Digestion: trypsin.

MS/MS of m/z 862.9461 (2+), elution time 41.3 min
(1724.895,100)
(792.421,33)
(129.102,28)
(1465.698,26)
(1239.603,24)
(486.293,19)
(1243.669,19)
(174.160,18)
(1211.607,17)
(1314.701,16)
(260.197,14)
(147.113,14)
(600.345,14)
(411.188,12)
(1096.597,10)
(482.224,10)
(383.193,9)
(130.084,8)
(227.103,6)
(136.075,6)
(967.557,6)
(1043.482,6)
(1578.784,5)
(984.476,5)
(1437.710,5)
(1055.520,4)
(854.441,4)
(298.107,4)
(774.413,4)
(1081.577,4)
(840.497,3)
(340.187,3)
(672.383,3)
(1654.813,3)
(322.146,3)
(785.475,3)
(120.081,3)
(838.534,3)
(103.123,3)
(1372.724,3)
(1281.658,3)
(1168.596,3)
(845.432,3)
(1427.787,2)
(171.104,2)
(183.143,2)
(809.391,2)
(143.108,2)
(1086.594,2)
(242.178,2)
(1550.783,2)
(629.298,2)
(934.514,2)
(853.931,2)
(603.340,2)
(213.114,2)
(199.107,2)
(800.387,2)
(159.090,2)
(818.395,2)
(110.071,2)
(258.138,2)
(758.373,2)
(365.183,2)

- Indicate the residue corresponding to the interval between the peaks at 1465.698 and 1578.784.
  The match is leucine or isoleucine (L/I): gap 113.086, residue mass 113.084.

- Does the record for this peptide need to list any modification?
  Affirmative: cyclisation to pyroglutamate on the N-terminus.

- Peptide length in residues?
  Its length is 15 residues.

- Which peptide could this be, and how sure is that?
    (pyro)-QGEIAFEERPVPEIK, probability 99%

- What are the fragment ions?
  147.113 = y1, 260.197 = y2, 486.293 = y4, 967.557 = y8, 1096.597 = y9, 1243.669 = y10, 1314.701 = y11, 1427.787 = y12, 298.107 = b3, 411.188 = b4, 482.224 = b5, 629.298 = b6, 1043.482 = b9, 1239.603 = b11, 1465.698 = b13, 1578.784 = b14, 129.102 = y1-H2O, 383.193 = a4, 1211.607 = a11, 1437.710 = a13, 1550.783 = a14, 853.931 = precursor-H2O++, 854.441 = precursor-NH3++, 1724.895 = precursor, 340.187 = int. PEI, 120.081 = imm(F)

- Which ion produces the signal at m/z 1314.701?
  That peak, m/z 1314.701, is y11: the last 11 residues (AFEERPVPEIK), charge 1+.

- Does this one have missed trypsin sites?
  No, none.

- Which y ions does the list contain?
  y1, y2, y4, y8, y9, y10, y11 and y12.

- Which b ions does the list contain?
  b3, b4, b5, b6, b9, b11, b13 and b14.